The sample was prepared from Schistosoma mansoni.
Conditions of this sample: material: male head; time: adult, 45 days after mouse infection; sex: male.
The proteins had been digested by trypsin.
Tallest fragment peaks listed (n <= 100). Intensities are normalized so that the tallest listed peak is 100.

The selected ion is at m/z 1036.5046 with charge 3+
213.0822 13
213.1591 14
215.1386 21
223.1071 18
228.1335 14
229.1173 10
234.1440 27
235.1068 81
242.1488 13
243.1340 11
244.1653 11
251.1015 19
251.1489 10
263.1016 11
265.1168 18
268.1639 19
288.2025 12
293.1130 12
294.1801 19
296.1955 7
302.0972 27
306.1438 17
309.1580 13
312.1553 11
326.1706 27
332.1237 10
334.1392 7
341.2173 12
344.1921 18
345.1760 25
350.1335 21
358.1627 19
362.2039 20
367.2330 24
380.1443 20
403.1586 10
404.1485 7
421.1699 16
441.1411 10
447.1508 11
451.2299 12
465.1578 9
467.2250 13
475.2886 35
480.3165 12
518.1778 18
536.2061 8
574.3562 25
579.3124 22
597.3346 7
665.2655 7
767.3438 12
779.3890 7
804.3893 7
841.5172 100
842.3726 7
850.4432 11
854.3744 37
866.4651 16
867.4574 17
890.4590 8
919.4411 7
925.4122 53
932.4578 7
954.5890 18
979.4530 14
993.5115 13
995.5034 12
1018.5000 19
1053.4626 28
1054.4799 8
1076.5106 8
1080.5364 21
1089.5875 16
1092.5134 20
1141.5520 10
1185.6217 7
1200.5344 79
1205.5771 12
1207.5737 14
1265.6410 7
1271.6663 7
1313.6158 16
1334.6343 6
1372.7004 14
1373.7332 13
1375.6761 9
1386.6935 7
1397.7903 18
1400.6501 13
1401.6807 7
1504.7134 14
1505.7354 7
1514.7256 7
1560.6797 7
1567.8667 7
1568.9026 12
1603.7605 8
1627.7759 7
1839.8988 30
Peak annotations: 841.5172 is y8 | 235.1068 is b2 | 475.2886 is y4 | 302.0972 is int ADD | 234.1440 is y2 | 574.3562 is y5 | 345.1760 is y3-NH3 | 367.2330 is int PAVV | 350.1335 is int DFS | 362.2039 is y3 | 380.1443 is int SYE | 268.1639 is int PAV | 518.1778 is b5-H2O | 1397.7903 is y13 | 344.1921 is y3-H2O | 954.5890 is y9 | 306.1438 is b3 | 421.1699 is b4 | 341.2173 is int VIQ | 480.3165 is int PAVVI | 403.1586 is b4-H2O | 332.1237 is int DFS-H2O | 465.1578 is int DDFS | 536.2061 is b5 | 1401.6807 is y25²⁺ | 665.2655 is b6-H2O | 334.1392 is int FAD
Candidate sequences:
#1 SFADDFSYEISDYGIEADKLPAVVIQSK - 90%
Matched intensity: 37%; Bonds covered: 11 of 27; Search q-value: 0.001; Measured neutral mass: 3106.492 Da; Order taken from the database: S1-F2, F6-I15, E16-K19, P21-V23, S27-K28